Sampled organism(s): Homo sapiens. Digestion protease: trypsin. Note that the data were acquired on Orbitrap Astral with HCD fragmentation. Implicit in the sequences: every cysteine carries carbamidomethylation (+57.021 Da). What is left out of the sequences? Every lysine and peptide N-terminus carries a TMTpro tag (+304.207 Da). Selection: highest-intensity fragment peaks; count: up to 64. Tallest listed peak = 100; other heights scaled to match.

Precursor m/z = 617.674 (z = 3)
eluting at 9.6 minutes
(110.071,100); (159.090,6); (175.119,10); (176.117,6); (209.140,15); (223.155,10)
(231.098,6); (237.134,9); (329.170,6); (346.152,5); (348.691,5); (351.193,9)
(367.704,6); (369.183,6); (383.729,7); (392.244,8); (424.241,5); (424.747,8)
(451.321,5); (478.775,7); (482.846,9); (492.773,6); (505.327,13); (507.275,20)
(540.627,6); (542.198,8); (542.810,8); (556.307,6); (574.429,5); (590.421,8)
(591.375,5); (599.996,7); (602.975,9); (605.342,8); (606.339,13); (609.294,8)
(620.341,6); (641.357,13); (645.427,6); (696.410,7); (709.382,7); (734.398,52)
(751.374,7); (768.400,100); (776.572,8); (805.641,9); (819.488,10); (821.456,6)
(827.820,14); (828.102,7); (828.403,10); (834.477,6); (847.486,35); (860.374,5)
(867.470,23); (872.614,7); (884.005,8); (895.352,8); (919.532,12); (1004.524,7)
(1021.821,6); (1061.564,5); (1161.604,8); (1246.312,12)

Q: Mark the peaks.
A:
- 175.119: y1
- 768.400: y6
- 867.470: y7
- 1004.524: y8
- 392.244: b1
- 507.275: b2
- 606.339: b3
- 734.398: b4
- 847.486: b5
- 492.773: b6 2+
- 641.357: b9 2+
- 751.374: y6-NH3
- 819.488: a5
- 209.140: int HV-CO
- 237.134: int HV
- 110.071: imm(H)

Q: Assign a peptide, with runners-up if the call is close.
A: SDVQIHVPTFTFR (prob. 99%)

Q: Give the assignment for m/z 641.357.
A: m/z 641.357 represents b9 2+, namely the first 9 residues (SDVQIHVPT), charge 2+.